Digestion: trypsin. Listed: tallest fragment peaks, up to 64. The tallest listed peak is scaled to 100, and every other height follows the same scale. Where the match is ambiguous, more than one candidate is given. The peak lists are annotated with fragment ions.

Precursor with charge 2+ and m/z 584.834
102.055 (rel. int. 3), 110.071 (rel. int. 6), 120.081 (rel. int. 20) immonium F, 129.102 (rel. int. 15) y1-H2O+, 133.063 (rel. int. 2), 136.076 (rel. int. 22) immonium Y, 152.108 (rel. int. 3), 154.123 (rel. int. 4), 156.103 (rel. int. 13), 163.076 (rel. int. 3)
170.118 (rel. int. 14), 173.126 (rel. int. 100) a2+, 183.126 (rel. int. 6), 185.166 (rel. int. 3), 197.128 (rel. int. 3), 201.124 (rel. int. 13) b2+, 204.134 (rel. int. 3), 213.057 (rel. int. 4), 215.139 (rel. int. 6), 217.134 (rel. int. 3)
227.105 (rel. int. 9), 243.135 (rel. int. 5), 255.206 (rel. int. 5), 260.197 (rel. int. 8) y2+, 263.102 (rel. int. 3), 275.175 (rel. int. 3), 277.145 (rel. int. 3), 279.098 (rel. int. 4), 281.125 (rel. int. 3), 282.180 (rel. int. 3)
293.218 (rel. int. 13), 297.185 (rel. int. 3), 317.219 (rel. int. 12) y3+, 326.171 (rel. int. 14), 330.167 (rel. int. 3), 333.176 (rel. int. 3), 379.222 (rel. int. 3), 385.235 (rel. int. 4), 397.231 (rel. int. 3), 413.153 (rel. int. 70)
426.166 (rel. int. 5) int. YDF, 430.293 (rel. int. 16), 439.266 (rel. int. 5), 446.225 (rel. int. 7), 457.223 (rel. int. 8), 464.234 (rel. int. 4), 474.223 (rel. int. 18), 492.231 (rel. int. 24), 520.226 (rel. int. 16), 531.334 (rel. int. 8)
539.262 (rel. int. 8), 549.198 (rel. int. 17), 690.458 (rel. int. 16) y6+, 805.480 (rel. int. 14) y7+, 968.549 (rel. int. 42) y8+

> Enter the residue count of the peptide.
Length: 10 residues.

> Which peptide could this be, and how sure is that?
SIYDFILGLK, firm, 98%